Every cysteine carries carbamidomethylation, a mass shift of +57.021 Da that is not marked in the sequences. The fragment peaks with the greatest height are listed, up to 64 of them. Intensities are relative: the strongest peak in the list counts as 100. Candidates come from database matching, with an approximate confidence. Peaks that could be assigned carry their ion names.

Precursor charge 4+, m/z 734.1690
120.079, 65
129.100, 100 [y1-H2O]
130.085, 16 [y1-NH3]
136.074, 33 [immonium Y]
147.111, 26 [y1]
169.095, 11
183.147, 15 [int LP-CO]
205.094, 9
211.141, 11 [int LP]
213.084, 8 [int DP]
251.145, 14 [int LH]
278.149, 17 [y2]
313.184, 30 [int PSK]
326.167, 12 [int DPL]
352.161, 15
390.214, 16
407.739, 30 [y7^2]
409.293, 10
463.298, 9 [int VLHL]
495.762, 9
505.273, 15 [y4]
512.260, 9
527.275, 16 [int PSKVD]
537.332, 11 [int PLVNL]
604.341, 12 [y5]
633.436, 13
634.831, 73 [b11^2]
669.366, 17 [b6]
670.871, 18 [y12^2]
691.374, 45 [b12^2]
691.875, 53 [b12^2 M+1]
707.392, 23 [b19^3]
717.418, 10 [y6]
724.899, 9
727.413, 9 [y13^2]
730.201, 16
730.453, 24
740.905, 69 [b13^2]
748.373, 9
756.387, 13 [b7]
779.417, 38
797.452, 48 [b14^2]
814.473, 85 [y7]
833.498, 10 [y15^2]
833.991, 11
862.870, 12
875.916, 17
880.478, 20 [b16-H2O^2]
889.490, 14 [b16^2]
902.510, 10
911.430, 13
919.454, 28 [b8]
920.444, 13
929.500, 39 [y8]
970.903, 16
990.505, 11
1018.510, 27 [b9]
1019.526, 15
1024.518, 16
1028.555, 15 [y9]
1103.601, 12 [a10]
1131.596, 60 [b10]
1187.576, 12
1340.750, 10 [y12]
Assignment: VALRNDSYVLHLVLPSKVDPLVNLMK [99%]
Chemical formula: C134H225N35O36S
Intensity explained: 73%
Bonds covered: 18 of 25
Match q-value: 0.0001
Order not fixed by the main ion series: V1-D6, P15-S16, N23-L24

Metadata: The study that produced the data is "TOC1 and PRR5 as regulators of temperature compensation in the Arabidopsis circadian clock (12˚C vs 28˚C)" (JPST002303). The sample under study is from Arabidopsis thaliana. Protein cleavage by trypsin. Data were collected with HCD fragmentation on Orbitrap Exploris 480.